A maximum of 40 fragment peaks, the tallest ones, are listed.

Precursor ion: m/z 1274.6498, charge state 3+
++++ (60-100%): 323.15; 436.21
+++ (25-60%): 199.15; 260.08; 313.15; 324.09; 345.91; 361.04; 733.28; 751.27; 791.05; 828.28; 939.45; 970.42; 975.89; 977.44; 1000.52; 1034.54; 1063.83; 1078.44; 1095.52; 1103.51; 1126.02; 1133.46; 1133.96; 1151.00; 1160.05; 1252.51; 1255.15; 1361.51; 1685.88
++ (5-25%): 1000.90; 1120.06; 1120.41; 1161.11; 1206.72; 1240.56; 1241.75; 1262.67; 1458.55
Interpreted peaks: 260.08 = y2 +IK, 1063.83 = y17++, 1120.41 = y18++ +N, 1262.67 = y21++ +IGN, 1151.00 = b30+++, 1240.56 = y10-NH3, 323.15 = b3-H2O, 436.21 = b4-H2O, 199.15 = a2, 313.15 = a3, 1241.75 = y10-NH3 M+1
Top candidate: EPNLGSC(cam)EALQVIGNNKPFENRPPYYALNYIIK, 0.60
Measured neutral mass: 3820.928 Da

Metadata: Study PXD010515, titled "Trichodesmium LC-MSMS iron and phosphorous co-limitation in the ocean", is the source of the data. The sample analysed here came from Trichodesmium erythraeum IMS101. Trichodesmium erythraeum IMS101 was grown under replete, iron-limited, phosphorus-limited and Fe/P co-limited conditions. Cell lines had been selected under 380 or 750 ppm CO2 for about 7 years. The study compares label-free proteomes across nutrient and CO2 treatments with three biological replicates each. Experimental condition: strain: IMS101. Protein digestion was performed with trypsin. Instrument = Orbitrap Fusion. Fragment masses are of low resolution, good to about 0.5 m/z.